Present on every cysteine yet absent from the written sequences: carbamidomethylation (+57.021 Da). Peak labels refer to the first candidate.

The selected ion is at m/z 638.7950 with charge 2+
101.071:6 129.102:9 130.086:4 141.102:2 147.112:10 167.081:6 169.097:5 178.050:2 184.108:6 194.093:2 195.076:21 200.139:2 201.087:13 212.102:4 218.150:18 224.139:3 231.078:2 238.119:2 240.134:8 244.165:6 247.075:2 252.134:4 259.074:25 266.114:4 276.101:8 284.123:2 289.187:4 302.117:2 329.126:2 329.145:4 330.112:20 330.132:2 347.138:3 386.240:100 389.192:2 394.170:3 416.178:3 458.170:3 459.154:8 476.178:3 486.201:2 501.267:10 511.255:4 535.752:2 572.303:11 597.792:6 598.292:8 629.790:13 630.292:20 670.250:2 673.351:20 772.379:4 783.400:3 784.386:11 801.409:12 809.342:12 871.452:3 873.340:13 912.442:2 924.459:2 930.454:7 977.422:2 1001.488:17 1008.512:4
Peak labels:
147.112,y1
218.150,y2
289.187,y3
386.240,y4
501.267,y5
572.303,y6
673.351,y7
801.409,y8
930.454,y9
1001.488,y10
276.101,b2
347.138,b3
476.178,b4
129.102,y1-H2O
130.086,y1-NH3
200.139,y2-H2O
783.400,y8-H2O
784.386,y8-NH3
912.442,y9-H2O
212.102,b2-CH4SO
259.074,b2-NH3
329.126,b3-H2O
330.112,b3-NH3
458.170,b4-H2O
459.154,b4-NH3
873.340,b8-H2O
101.071,a1
629.790,prec-H2O++
141.102,internal PA-CO
169.097,internal PA
201.087,internal AE
240.134,internal PAA
284.123,internal ADP
329.145,internal AEQ
416.178,internal QTAD
630.292,prec-H2O++ 13C
ID: QM[Oxidation]AEQTADPAAK (99%)
PTMs: oxidation on M2
Formula: C51H85N15O21S
Calculated mass: 1275.5765 Da
Explained intensity: 77%
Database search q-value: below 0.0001
Measured neutral mass: 1275.575 Da

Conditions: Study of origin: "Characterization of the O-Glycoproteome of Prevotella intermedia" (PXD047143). The sample under study is from Prevotella intermedia ATCC 25611 = DSM 20706. Experimental condition: strain: ATCC 25611. The sample was digested using trypsin. The experiment used Orbitrap Fusion Lumos as its mass spectrometer.